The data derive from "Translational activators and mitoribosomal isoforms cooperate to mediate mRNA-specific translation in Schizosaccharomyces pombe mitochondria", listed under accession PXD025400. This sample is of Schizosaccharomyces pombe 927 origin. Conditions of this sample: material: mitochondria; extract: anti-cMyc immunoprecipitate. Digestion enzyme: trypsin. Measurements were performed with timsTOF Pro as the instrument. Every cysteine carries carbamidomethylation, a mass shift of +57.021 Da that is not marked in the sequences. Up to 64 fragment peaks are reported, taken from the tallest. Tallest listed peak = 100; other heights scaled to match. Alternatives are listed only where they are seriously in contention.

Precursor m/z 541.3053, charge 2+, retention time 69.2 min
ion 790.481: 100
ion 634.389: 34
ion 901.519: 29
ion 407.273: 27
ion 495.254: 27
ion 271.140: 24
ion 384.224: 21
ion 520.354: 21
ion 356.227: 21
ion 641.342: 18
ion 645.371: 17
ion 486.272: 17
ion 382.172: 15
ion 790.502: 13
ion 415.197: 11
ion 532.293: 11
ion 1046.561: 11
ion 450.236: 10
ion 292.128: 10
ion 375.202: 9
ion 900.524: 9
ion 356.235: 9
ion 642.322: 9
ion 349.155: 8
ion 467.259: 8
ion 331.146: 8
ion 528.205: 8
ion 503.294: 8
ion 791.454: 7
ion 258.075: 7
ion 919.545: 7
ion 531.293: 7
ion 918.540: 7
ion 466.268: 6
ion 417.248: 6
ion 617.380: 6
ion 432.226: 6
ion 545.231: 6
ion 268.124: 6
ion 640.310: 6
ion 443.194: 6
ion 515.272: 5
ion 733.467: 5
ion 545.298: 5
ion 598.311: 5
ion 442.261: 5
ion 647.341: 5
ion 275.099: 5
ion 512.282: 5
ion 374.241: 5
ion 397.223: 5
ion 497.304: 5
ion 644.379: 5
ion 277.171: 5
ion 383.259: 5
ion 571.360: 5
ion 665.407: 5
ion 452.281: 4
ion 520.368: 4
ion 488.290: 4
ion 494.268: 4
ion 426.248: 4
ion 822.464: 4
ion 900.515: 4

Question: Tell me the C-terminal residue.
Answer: Lysine (K)

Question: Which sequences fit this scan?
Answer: YQGVNLFIK, secure

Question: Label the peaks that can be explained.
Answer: 407.273 -> y_3; 520.354 -> y_4; 634.389 -> y_5; 733.467 -> y_6; 790.481 -> y_7; 918.540 -> y_8; 292.128 -> b_2; 349.155 -> b_3; 901.519 -> y_8-NH3; 275.099 -> b_2-NH3; 331.146 -> b_3-H2O; 545.231 -> b_5-NH3; 532.293 -> precursor-H2O 2+; 271.140 -> internal GVN; 375.202 -> internal NLF; 384.224 -> internal GVNL; 488.290 -> internal NLFI; 919.545 -> y_8 isotope